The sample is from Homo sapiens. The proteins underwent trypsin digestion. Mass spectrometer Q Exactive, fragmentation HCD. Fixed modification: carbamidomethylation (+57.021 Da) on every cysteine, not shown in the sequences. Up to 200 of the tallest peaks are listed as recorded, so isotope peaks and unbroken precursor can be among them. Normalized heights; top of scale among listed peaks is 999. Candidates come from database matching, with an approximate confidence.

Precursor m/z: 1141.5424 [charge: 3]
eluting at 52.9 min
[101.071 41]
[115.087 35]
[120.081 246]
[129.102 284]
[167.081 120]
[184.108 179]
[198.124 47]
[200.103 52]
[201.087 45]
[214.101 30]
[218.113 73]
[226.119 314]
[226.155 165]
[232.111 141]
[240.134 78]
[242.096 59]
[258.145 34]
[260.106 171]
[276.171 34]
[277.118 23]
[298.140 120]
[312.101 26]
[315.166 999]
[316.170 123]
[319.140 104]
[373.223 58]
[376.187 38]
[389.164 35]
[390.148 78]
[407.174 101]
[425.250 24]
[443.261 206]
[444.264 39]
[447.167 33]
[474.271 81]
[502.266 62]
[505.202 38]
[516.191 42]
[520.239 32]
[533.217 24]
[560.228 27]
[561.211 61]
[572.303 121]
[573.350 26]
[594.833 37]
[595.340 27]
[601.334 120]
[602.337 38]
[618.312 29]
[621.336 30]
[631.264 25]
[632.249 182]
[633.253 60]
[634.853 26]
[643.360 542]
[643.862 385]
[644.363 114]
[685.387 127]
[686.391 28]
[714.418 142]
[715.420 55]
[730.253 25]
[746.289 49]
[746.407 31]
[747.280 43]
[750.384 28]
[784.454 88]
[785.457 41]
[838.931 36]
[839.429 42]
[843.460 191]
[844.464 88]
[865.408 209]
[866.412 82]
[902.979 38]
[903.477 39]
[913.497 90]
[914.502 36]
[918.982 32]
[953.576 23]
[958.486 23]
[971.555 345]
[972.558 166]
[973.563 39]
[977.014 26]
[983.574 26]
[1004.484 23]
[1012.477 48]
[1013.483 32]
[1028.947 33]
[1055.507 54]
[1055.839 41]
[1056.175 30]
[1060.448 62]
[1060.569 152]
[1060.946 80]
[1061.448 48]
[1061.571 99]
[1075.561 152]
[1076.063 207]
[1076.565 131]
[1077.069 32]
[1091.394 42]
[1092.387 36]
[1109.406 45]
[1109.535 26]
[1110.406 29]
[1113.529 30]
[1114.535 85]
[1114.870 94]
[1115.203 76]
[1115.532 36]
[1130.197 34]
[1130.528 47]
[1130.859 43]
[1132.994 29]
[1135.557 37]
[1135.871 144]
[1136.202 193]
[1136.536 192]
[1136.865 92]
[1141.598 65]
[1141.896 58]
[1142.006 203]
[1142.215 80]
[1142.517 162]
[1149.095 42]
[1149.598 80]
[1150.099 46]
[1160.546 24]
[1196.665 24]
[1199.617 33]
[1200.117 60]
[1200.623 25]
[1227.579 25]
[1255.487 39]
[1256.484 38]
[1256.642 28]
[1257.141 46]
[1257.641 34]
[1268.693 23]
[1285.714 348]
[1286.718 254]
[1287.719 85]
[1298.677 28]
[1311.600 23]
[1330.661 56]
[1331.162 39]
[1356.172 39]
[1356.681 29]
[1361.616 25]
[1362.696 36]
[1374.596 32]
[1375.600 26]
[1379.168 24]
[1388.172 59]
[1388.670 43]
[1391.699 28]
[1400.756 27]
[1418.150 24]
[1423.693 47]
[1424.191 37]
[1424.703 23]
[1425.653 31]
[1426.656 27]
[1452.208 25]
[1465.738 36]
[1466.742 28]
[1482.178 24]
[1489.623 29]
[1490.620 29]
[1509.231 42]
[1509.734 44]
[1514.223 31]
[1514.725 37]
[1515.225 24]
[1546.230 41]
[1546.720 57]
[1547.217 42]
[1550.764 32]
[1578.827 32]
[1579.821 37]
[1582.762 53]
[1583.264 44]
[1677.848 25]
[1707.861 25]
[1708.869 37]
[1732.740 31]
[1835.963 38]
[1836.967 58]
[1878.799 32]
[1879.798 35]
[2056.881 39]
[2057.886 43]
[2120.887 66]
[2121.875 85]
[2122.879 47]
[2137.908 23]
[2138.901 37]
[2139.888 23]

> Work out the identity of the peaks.
218.113	y2 +QA
315.166	y3 +P
443.261	y4 +K
572.303	y5 +E
685.387	y6 +I
784.454	y7 +V
913.497	y8 +E
1060.569	y9 +F
594.833	y10^2+ +K
1285.714	y11 +P
643.360	y11^2+
838.931	y14^2+ +FED
902.979	y15^2+ +K
1075.561	y18^2+ +PTF
1149.095	y19^2+ +F
1199.617	y20^2+ +T
1256.642	y21^2+ +N
260.106	b2 +QM
407.174	b3 +F
2137.908	b18
200.103	y2-18
201.087	y2-17
298.140	y3-17
425.250	y4-18
1268.693	y11-17
634.853	y11-17^2+
1379.168	y23-17^2+
242.096	b2-18
389.164	b3-18
390.148	b3-17
447.167	b4-17
560.228	b5-18
561.211	b5-17
631.264	b6-18
632.249	b6-17
746.289	b7-18
747.280	b7-17
1109.406	b10-17
1255.487	b11-18
2120.887	b18-17
1060.448	b18-18^2+
1482.178	b25-17^2+
101.071	a1
232.111	a2
1135.871	precursor-17^3+
198.124	internal PQ-28
226.119	internal PQ
226.155	internal PK
240.134	internal EK-18
258.145	internal EK
276.171	internal FK
277.118	internal FE
319.140	internal FGN
373.223	internal PKF
376.187	internal FEV
474.271	internal PTFK
502.266	internal PKFE
520.239	internal KFED
601.334	internal PKFEV
621.336	internal PTFKF
714.418	internal PKFEVI
750.384	internal PTFKFE
120.081	Imm-F
316.170	y3 13C
444.264	y4 13C
595.340	y10^2+ 13C
602.337	internal PKFEV 13C
633.253	b6-17 13C
643.862	y11^2+ 13C
644.363	y11^2+ 13C2
686.391	y6 13C
715.420	internal PKFEVI 13C
785.457	y7 13C
839.429	y14^2+ 13C
903.477	y15^2+ 13C
914.502	y8 13C
1060.946	b18-18^2+ 13C
1061.448	b18-18^2+ 13C2
1061.571	y9 13C
1076.063	y18^2+ 13C
1076.565	y18^2+ 13C2
1077.069	y18^2+ 13C3
1110.406	b10-17 13C
1136.202	precursor-17^3+ 13C
1136.536	precursor-17^3+ 13C2
1136.865	precursor-17^3+ 13C3
1149.598	y19^2+ 13C
1150.099	y19^2+ 13C2
1200.117	y20^2+ 13C
1200.623	y20^2+ 13C2
1256.484	b11-18 13C
1257.141	y21^2+ 13C
1257.641	y21^2+ 13C2
1286.718	y11 13C
1287.719	y11 13C2
2121.875	b18-17 13C
2122.879	b18-17 13C2
2138.901	b18 13C
2139.888	b18 13C2

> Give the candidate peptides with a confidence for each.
{"QMFGNADM(ox)NTFPTFKFEDPKFEVIEKPQA": "very strong"}

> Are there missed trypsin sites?
Count: 2. Location: after K15 and K20.

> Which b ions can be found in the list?
b2, b3 and b18.